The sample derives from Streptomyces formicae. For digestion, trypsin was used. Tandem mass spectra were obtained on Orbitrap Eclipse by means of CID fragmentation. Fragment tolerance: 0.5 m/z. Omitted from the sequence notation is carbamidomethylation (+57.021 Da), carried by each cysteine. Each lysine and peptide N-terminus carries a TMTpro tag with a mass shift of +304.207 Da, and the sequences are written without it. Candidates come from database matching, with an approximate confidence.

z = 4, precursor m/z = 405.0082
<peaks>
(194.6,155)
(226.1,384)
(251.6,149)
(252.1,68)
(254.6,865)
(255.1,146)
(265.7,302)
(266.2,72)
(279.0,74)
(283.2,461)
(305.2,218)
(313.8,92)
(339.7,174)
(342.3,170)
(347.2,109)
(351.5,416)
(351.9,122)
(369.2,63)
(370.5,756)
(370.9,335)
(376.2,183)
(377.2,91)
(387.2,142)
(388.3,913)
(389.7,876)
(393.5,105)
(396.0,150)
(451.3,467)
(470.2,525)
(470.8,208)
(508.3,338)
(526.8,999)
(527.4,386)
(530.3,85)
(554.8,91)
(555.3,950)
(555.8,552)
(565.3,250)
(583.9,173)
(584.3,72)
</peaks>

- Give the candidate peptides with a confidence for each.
  RVHLELGGK - firm, 98%

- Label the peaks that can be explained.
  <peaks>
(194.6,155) [none]
(226.1,384) [none]
(251.6,149) [none]
(252.1,68) [none]
(254.6,865) [none]
(255.1,146) [none]
(265.7,302) [none]
(266.2,72) [none]
(279.0,74) [none]
(283.2,461) [none]
(305.2,218) [none]
(313.8,92) [none]
(339.7,174) [y4(2+)]
(342.3,170) [none]
(347.2,109) [none]
(351.5,416) [none]
(351.9,122) [b6(3+)]
(369.2,63) [none]
(370.5,756) [none]
(370.9,335) [none]
(376.2,183) [none]
(377.2,91) [none]
(387.2,142) [none]
(388.3,913) [none]
(389.7,876) [b8(3+)]
(393.5,105) [none]
(396.0,150) [none]
(451.3,467) [y1]
(470.2,525) [b5(2+)]
(470.8,208) [none]
(508.3,338) [y2]
(526.8,999) [b6(2+)]
(527.4,386) [none]
(530.3,85) [none]
(554.8,91) [none]
(555.3,950) [b7(2+)]
(555.8,552) [none]
(565.3,250) [y3]
(583.9,173) [b8(2+)]
(584.3,72) [none]
</peaks>

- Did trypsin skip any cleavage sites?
  The sequence shows 1: after R1.

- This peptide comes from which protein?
  4-aminobutyraldehyde dehydrogenase (KY5_5811, A0A291QGJ3), residues 247 to 255; it is shared, with other genes numbering 1.